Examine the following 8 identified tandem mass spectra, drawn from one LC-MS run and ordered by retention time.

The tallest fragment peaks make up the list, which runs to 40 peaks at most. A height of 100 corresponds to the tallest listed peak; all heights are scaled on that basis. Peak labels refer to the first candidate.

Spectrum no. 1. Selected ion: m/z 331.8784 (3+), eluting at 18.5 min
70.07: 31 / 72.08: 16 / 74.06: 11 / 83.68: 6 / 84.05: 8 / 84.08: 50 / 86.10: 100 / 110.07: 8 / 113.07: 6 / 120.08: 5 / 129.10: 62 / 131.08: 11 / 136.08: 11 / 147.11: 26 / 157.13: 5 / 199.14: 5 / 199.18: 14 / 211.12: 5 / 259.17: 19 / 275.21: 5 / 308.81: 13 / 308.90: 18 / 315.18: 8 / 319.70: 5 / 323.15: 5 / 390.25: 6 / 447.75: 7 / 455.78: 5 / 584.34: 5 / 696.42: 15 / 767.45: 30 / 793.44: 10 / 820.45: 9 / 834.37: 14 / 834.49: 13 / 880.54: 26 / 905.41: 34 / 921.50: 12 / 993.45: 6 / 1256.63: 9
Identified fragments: 147.11 = y1 +K, 74.06 = y1++, 275.21 = y2 +K, 696.42 = y6, 767.45 = y7 +A, 880.54 = y8 +L, 129.10 = y1-H2O, 199.18 = a2, 323.15 = internal-ANH, 72.08 = V immonium, 84.08 = K-NH3 immonium, 86.10 = L/I immonium, 110.07 = H immonium
Candidate: ILANHVAKK - 99%
Cleavages seen: 5 of 8
Observed mass: 992.613 Da
Order taken from the database: N4-A7

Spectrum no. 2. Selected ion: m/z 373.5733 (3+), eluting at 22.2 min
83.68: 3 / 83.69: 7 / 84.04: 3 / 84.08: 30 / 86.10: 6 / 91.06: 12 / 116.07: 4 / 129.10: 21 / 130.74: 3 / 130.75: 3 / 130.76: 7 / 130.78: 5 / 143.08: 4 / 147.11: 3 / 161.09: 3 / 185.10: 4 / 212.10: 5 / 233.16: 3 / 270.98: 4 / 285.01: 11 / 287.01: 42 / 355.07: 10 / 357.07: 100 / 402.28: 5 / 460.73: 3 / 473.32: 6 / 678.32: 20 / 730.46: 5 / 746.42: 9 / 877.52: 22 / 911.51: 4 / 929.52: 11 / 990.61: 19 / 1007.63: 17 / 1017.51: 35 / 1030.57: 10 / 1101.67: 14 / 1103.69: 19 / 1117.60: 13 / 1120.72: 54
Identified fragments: 402.28 = y3 +VKR, 473.32 = y4 +A, 730.46 = y6 +EK, 877.52 = y7 +F, 990.61 = y8 +I, 84.04 = E-H2O immonium, 84.08 = K-NH3 immonium, 86.10 = L/I immonium
Candidate: KIFEKAVKR - 90%
Cleavages seen: 5 of 8
Observed mass: 1117.698 Da
Order taken from the database: E4-K5, V7-R9

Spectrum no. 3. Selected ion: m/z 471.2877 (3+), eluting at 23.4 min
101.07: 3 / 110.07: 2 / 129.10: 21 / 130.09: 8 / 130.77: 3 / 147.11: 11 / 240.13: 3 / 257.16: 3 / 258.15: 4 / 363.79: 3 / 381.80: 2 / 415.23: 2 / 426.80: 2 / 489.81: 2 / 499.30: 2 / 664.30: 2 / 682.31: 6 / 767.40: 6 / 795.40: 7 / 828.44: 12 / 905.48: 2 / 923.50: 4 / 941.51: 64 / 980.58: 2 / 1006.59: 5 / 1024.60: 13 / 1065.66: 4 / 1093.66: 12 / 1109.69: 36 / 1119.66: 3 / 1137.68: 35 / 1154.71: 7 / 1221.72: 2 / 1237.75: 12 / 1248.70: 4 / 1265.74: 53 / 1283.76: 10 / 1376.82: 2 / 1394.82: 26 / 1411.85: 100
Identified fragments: 147.11 = y1 +K, 1024.60 = b9, 1137.68 = b10 +I, 1265.74 = b11 +Q, 129.10 = y1-H2O, 130.09 = y1-NH3, 257.16 = y2-H2O, 258.15 = y2-NH3, 415.23 = y7-NH3++, 1237.75 = y11-H2O, 1006.59 = b9-H2O, 1119.66 = b10-H2O, 1248.70 = b11-NH3, 1109.69 = a10, 1411.85 = p, 101.07 = Q immonium
Candidate: RIKAPSRNTIQK - 90%
Cleavages seen: 3 of 11
Observed mass: 1410.841 Da
Order taken from the database: R1-T9

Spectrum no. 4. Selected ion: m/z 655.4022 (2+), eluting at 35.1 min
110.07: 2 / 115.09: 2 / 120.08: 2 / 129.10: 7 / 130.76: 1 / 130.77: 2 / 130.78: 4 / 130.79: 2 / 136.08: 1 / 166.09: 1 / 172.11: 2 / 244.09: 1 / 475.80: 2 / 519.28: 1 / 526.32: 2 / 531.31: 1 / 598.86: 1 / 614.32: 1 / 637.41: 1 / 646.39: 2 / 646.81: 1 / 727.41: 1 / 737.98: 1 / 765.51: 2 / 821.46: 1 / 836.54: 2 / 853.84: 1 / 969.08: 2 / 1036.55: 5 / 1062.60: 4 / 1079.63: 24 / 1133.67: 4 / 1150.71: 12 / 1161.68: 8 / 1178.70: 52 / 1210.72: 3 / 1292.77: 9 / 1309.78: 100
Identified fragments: 1210.72 = y11, 637.41 = b6, 765.51 = b7 +K, 836.54 = b8 +A, 475.80 = b9++ +N, 1079.63 = b10 +E, 1178.70 = b11 +V, 1062.60 = b10-NH3, 531.31 = b10-H2O++, 1161.68 = b11-NH3, 1150.71 = a11, 646.39 = p-H2O++, 1309.78 = p
Candidate: VPRKGVKANEVL - 99%
Cleavages seen: 7 of 11
Observed mass: 1308.790 Da
Order taken from the database: P2-V6

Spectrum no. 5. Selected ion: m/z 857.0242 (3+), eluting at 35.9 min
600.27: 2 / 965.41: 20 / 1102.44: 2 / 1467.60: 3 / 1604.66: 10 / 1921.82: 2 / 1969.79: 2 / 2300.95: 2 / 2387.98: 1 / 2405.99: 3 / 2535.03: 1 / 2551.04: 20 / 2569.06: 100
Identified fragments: 1467.60 = y13, 1604.66 = y14 +H, 1969.79 = y17 +YSD, 965.41 = b8, 600.27 = b10++ +HP, 1921.82 = b17, 2300.95 = b20 +SYE, 2387.98 = b21 +S, 2569.06 = p
Candidate: GRDRDYSDHPSGGSYRDSYESY - 90%
Cleavages seen: 7 of 21
Observed mass: 2568.051 Da
Order taken from the database: G1-D5, Y6-D8, S11-D17, S18-E20

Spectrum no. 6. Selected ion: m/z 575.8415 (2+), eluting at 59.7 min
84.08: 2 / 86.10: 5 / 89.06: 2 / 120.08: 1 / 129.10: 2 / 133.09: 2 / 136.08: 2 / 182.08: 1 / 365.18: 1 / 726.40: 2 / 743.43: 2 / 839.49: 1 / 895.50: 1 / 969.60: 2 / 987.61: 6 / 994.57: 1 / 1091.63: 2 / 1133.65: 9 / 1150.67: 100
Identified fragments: 182.08 = y1 +Y, 895.50 = y7, 994.57 = y8 +V, 743.43 = b6, 969.60 = b8 +IL, 726.40 = b6-NH3, 839.49 = b7-NH3, 1150.67 = p, 86.10 = L/I immonium, 136.08 = Y immonium
Candidate: RVAPYRILY - 90%
Cleavages seen: 4 of 8
Observed mass: 1149.668 Da
Order taken from the database: A3-R6

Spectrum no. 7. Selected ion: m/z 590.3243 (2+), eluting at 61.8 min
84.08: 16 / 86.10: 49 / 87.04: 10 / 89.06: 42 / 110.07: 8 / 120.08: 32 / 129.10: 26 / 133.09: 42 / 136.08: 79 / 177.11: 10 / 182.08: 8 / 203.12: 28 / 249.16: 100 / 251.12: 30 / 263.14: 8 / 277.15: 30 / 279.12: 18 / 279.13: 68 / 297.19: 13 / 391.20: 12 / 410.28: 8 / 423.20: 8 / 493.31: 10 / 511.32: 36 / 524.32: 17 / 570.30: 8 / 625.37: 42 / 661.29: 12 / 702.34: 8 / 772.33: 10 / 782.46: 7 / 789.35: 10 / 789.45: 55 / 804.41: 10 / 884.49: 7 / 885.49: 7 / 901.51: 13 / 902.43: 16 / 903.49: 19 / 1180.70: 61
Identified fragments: 182.08 = y1 +Y, 279.13 = y2 +P, 789.45 = y7, 903.49 = y8 +N, 277.15 = b2 +YI, 391.20 = b3 +N, 901.51 = b8, 885.49 = y8-H2O, 782.46 = b7-H2O, 884.49 = b8-NH3, 249.16 = a2, 297.19 = internal-PAK, 410.28 = internal-PAKL, 511.32 = internal-PAKLT, 84.08 = K-NH3 immonium, 86.10 = L/I immonium, 136.08 = Y immonium
Candidate: YINPAKLTPY - 90%
Cleavages seen: 4 of 9
Observed mass: 1178.634 Da
Order taken from the database: Y1-I2, P4-T8

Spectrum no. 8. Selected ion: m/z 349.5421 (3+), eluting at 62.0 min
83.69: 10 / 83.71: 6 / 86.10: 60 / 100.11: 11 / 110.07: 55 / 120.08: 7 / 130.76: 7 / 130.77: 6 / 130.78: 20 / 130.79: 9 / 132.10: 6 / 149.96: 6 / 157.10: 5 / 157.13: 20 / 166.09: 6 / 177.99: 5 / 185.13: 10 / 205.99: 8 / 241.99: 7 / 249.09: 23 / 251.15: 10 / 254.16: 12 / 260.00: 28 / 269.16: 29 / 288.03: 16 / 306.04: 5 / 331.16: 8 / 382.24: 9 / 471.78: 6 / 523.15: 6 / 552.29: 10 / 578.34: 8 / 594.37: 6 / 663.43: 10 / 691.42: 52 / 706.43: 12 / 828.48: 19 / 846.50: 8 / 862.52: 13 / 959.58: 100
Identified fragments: 132.10 = y1 +L, 269.16 = y2 +H, 382.24 = y3 +L, 706.43 = y6 +PNI, 862.52 = y7 +R, 959.58 = y8 +P, 552.29 = b5, 251.15 = y2-H2O, 471.78 = y8-NH3++, 157.10 = a2, 254.16 = internal-PR, 578.34 = internal-PRPNI, 691.42 = internal-PRPNIL, 86.10 = L/I immonium, 110.07 = H immonium
Candidate: SPRPNILHL - 99%
Cleavages seen: 7 of 8
Observed mass: 1045.604 Da
Order taken from the database: P4-N5

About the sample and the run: Organism of origin: Homo sapiens. Sample conditions: material: lung tumor tissue; clinical group: non-small cell lung carcinoma; extract: MHC class I immunoprecipitation (W6/32), eluted peptides. The workflow contained no protease digestion step. These spectra were measured on orbitrap.